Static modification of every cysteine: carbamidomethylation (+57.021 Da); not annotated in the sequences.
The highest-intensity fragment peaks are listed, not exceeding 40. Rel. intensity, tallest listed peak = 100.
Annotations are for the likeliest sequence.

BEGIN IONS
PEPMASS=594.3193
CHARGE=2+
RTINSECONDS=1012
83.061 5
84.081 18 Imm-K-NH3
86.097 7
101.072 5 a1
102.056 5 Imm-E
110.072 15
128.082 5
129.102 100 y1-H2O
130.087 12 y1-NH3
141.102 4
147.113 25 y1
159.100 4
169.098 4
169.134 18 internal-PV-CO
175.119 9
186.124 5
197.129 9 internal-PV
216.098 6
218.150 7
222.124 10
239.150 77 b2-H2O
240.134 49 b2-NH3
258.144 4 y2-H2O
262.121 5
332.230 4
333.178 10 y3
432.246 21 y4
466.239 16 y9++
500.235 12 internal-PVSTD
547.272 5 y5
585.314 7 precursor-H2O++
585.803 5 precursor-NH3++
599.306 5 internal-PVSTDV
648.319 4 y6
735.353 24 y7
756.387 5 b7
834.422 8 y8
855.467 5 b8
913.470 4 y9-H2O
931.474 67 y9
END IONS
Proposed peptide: QKPVSTDVGEK (confidence 99%)
Molecular formula: C50H86N14O19 | Theoretical neutral mass: 1186.6194 Da | Mass error: +3.9 ppm | Share of listed intensity explained: 85% | Bond coverage: 8 of 10 | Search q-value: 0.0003 | Protein: Cell division control protein 42 homolog (cdc-42, Q05062) | Protein's organism: Caenorhabditis elegans | Neutral mass: 1186.624 Da | Order taken from the database: Q1-K2, G9-E10

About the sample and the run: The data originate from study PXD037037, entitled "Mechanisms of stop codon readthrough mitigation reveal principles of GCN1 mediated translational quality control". The study's record names Caenorhabditis elegans and Homo sapiens. Protease: trypsin. Instrument used: Q Exactive HF. Fragmentation used: HCD.